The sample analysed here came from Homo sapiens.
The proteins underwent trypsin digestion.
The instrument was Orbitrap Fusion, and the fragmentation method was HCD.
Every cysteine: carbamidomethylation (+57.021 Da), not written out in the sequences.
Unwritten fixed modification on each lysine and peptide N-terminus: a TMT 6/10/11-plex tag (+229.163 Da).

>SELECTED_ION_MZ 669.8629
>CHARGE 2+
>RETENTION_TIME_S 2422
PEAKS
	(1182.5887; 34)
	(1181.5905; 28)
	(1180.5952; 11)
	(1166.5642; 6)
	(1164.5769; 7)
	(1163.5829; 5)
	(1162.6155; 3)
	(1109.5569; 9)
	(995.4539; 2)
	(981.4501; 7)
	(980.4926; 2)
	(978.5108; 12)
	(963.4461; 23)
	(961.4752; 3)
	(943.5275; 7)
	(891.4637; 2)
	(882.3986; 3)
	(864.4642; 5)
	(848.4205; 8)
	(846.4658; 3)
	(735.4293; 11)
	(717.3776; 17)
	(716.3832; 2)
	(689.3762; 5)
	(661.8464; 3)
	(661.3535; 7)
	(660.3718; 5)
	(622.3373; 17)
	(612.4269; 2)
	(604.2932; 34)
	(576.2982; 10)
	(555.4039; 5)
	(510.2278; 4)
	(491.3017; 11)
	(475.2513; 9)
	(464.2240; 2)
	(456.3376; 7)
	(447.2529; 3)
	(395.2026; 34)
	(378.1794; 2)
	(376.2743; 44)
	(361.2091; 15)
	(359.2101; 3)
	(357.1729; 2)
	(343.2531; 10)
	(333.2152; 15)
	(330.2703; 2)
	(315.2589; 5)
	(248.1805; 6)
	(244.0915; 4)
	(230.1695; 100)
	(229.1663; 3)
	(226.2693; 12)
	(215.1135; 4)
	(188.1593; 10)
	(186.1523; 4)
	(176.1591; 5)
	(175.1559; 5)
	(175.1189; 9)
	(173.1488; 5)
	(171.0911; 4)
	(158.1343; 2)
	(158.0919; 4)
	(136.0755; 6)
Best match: MNEIMDK [high, 99%]
Mods: only the fixed ones; Calculated mass: 1337.7089 Da; Intensity explained: 54%; Bonds covered: 6 of 6; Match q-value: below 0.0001; Organism: Homo sapiens; Measured neutral mass: 1337.711 Da
Annotation:
intact tag: 230.17
a1: 333.22
int NEI: 357.17
y4-H2O++: 359.21
b1: 361.21
y1: 376.27
a2: 447.25
b2: 475.25
y2: 491.30
a3: 576.30
b3: 604.29
y3: 622.34
prec-NH3++: 661.35
b4: 717.38
y4: 735.43
y5-H2O: 846.47
b5: 848.42
y5: 864.46
y6-NH3: 961.48
b6: 963.45
y6: 978.51